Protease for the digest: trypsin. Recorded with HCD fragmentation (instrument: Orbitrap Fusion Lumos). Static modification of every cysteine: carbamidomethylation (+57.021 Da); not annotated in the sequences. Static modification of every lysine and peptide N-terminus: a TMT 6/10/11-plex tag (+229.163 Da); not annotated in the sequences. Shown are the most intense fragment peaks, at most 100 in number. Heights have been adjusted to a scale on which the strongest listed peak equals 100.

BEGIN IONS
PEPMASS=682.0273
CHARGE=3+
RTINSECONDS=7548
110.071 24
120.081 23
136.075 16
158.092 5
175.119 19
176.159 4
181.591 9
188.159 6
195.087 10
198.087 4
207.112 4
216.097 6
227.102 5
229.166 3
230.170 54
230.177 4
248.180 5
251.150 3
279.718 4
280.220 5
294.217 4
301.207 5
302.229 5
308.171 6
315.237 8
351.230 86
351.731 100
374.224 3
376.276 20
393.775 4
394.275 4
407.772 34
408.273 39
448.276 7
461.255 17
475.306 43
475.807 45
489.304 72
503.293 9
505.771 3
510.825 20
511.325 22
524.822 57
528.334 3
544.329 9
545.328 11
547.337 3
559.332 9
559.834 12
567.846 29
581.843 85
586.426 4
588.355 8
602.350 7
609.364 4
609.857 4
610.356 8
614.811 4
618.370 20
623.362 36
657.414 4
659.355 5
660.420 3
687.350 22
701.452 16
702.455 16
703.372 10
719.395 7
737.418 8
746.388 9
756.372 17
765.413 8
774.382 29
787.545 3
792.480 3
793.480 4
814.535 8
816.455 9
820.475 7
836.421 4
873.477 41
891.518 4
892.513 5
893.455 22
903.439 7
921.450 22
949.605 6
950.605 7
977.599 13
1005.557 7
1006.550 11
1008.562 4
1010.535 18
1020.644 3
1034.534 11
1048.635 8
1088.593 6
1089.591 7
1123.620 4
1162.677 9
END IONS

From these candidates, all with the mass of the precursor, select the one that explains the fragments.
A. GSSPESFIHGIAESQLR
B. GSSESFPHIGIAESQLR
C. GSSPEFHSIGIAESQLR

A = GSSPESFIHGIAESQLR.

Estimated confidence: 0.99
What each peak is:
110.071: imm(H)
120.081: imm(F)
158.092: y1-17
175.119: y1
230.170: tag ion
308.171: IHG internal
374.224: b2
461.255: b3
503.293: y4
505.771: y9^2+
614.811: b10^2+
659.355: a5
687.350: b5
703.372: y6
746.388: a6
756.372: b6-18
774.382: b6
816.455: y7
873.477: y8
893.455: a7
903.439: b7-18
921.450: b7
1010.535: y9
1034.534: b8
1123.620: y10